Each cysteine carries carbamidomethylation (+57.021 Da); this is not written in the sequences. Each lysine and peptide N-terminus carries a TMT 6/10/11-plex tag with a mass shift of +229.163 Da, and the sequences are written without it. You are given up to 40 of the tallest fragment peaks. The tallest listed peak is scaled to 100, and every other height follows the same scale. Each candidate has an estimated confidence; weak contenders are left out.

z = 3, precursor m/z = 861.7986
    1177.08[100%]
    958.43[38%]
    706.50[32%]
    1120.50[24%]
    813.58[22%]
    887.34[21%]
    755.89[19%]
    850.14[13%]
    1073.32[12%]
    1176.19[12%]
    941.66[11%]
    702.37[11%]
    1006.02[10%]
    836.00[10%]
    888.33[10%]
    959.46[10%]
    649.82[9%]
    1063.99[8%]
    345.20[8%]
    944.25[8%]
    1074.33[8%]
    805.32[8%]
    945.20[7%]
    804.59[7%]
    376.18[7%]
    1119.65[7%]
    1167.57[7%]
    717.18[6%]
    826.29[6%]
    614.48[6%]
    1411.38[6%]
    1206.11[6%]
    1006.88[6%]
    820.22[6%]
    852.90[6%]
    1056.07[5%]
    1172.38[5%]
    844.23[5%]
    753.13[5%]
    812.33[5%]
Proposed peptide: ICTIGIAPWGIVENQEDLIGR
Reliability: very likely
Elemental formula: C112[13C]4H188N29[15N]O34S; Calculated mass: 2582.3729 Da; Explained intensity: 76%; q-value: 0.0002; Protein match: Transient receptor potential cation channel subfamily M member 3 (Trpm3, J9SQF3); Location: 246-266; Protein's organism: Mus musculus
Interpreted peaks:
345.20	y3
649.82	b10^2
702.37	y6
706.50	b11^2
717.18	b4
755.89	b12^2 or y13-H2O^2
812.33	y7-H2O
813.58	y14^2
820.22	b13^2
887.34	b6
888.33	b6 13C
941.66	b15^2
944.25	y8
958.43	b7
959.46	b7 13C
1006.02	b16^2
1063.99	b17^2
1073.32	y9
1074.33	y9 13C
1120.50	b18^2
1167.57	b19-H2O^2
1172.38	y10
1177.08	b19^2

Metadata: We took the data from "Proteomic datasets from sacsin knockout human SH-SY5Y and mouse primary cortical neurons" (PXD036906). Sample origin: Mus musculus. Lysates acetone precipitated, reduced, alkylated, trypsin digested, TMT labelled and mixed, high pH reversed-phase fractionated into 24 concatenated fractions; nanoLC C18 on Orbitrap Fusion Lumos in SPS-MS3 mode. Enzyme: trypsin. The method of fragmentation was CID. Expect fragment mass errors of up to 0.5 m/z.